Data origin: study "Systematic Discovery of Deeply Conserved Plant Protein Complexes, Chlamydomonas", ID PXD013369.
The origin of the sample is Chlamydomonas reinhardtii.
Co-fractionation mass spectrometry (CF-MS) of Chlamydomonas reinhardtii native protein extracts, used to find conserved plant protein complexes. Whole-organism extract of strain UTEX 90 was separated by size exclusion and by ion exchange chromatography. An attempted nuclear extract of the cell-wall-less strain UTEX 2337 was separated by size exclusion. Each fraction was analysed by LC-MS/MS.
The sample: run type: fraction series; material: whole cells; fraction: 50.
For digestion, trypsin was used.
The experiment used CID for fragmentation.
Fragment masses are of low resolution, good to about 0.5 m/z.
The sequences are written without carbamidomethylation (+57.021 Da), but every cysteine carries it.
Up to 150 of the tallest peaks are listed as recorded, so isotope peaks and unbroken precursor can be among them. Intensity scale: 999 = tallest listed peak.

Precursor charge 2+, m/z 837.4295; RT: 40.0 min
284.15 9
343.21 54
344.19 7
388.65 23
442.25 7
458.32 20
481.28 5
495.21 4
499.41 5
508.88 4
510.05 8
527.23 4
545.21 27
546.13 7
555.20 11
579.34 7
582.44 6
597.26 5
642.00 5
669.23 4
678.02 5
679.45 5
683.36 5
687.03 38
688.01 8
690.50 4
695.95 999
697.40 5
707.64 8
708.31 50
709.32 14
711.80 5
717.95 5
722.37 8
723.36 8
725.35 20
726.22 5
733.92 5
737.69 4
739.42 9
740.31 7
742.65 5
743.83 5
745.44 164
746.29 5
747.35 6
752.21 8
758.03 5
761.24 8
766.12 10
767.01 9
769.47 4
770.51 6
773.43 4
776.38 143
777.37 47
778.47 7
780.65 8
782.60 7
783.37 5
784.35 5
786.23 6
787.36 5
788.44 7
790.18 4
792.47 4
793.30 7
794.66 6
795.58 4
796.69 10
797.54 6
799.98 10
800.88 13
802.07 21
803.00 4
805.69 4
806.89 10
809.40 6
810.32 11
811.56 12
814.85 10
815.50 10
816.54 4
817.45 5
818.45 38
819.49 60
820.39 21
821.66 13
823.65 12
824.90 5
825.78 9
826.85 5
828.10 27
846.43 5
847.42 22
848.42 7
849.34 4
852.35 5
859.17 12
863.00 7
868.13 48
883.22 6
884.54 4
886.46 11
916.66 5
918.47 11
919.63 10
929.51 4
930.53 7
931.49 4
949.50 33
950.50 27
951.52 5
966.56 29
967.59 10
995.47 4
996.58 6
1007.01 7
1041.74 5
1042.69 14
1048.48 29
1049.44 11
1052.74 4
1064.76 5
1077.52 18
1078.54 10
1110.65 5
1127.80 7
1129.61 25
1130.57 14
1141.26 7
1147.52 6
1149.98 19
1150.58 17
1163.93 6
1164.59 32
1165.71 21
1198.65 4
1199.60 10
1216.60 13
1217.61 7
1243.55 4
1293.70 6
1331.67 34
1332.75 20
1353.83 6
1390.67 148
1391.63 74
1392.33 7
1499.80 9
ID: LAVPESQIQYSDPAR [99%]
Modified residues: none; Monoisotopic mass: 1672.8420 Da; Mass error: +1.4 ppm; Bonds covered: 7 of 14; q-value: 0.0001; Organism: Chlamydomonas reinhardtii
Fragment matches:
* 343.21 = y_3
* 545.21 = y_5
* 708.31 = y_6
* 1164.59 = y_10
* 1390.67 = y_12
* 695.95 = y_12²⁺
* 745.44 = y_13²⁺
* 725.35 = b_7
* 966.56 = b_9
* 1129.61 = b_10
* 1331.67 = b_12
* 818.45 = y_7-H2O
* 819.49 = y_7-NH3
* 687.03 = y_12-H2O²⁺
* 546.13 = y_5+i
* 709.32 = y_6+i
* 726.22 = b_7+i
* 967.59 = b_9+i
* 1130.57 = b_10+i
* 1165.71 = y_10+i
* 1332.75 = b_12+i
* 1391.63 = y_12+i